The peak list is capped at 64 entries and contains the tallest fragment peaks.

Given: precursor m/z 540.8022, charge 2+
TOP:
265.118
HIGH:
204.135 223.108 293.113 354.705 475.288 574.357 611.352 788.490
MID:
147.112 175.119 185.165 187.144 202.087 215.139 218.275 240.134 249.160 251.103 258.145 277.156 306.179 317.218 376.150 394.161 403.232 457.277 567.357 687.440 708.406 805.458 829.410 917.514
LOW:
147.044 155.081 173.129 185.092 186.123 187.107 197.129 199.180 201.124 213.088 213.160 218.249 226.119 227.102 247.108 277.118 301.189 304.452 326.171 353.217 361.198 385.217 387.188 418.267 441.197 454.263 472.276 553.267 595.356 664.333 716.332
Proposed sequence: YETLVGTIGK (confidence 99%)
Modifications: none
Error: +3.3 ppm
Bond coverage: 8 of 9
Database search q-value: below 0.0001
Species: Homo sapiens
Order taken from the database: Y1-E2
Explained peaks: {"265.118": "a2", "475.288": "y5", "574.357": "y6", "788.490": "y8", "293.113": "b2", "204.135": "y2", "317.218": "y3", "258.145": "VGT internal", "215.139": "TL internal", "187.144": "TL-CO internal", "376.150": "b3-H2O", "147.112": "y1", "687.440": "y7", "185.165": "LV-CO internal", "394.161": "b3", "240.134": "VGT-H2O internal", "457.277": "y5-H2O", "186.123": "y2-H2O", "197.129": "TL-H2O internal", "418.267": "y4", "187.107": "y2-NH3", "213.160": "LV internal"}

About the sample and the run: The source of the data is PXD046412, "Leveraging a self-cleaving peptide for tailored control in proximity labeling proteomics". The sample under study is from Homo sapiens. Sample details: material: cells; extract: streptavidin pull-down of biotinylated proteins. Enzyme used for proteolysis: trypsin. For these measurements the instrument was Q Exactive HF. Charge deconvolution was applied to those fragments whose charge was readable.